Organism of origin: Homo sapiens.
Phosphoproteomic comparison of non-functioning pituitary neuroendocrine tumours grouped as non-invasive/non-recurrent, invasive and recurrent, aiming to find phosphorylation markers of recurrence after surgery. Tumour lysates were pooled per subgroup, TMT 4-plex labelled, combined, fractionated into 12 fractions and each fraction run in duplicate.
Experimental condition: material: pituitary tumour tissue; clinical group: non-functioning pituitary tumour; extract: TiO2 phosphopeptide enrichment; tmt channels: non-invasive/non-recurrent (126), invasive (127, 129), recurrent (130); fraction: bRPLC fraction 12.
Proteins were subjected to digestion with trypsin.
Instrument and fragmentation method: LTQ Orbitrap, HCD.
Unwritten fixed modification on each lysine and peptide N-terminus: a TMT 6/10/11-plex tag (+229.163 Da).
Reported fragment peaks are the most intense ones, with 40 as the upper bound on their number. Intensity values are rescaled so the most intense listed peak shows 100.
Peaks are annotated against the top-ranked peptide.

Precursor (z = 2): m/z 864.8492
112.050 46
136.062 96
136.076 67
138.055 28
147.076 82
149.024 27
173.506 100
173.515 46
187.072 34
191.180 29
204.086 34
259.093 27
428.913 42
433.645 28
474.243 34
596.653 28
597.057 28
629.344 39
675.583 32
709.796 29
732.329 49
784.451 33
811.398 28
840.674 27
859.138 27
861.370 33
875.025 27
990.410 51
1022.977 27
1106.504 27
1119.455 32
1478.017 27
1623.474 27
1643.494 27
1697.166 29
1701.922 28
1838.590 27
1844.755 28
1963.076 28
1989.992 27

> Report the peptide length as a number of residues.
A total of 12 residues.

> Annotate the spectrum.
m/z 136.08: immonium Y
m/z 147.08: y_1
m/z 474.24: b_2
m/z 732.33: b_4
m/z 861.37: b_5
m/z 990.41: b_6
m/z 1119.46: b_7

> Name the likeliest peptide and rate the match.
{"EDEEEEEGENYQ": "99%"}

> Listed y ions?
y1.

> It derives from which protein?
Secretogranin-1 (CHGB, P05060), residues 163 to 174.